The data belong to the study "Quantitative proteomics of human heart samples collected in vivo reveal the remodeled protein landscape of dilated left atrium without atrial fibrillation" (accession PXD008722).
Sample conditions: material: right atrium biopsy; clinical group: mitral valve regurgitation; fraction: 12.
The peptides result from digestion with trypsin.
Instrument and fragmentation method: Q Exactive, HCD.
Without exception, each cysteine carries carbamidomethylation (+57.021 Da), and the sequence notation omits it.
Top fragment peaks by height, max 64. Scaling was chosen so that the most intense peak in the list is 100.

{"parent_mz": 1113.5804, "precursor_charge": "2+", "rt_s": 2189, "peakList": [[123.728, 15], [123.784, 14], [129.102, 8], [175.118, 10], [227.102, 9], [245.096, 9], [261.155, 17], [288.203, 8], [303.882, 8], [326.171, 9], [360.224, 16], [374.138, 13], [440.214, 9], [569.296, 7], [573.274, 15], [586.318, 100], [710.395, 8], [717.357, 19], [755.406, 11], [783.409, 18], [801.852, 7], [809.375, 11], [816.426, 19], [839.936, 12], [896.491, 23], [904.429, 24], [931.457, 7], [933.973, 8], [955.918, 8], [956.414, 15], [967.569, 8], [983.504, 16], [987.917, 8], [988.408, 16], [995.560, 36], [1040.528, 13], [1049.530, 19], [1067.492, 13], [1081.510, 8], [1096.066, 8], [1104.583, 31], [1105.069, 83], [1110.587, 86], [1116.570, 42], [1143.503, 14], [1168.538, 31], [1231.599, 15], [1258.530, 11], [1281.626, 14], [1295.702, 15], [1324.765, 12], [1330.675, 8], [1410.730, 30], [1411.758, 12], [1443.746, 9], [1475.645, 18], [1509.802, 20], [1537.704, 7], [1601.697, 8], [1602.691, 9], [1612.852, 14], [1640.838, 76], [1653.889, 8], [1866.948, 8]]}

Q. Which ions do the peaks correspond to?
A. 129.10 (y1-H2O), 227.10 (internal PE), 261.16 (y2), 326.17 (internal PEV), 360.22 (y3), 440.21 (internal PEVN), 569.30 (y5-NH3), 573.27 (b5), 586.32 (y5), 717.36 (y6), 755.41 (b14^2), 783.41 (b7), 816.43 (y7), 896.49 (b8), 931.46 (y8), 933.97 (b17^2), 967.57 (a9), 983.50 (b18^2), 995.56 (b9), 1040.53 (b19^2), 1104.58 (precursor-H2O^2), 1105.07 (precursor-NH3^2), 1110.59 (b10), 1116.57 (y10), 1231.60 (y11), 1295.70 (b12), 1330.68 (y12), 1410.73 (b13), 1443.75 (y13), 1509.80 (b14), 1612.85 (a15), 1640.84 (b15), 1653.89 (y15), 1866.95 (b17)

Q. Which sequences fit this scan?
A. NRSNTPILVDGKDVMPEVNK (confidence 0.99)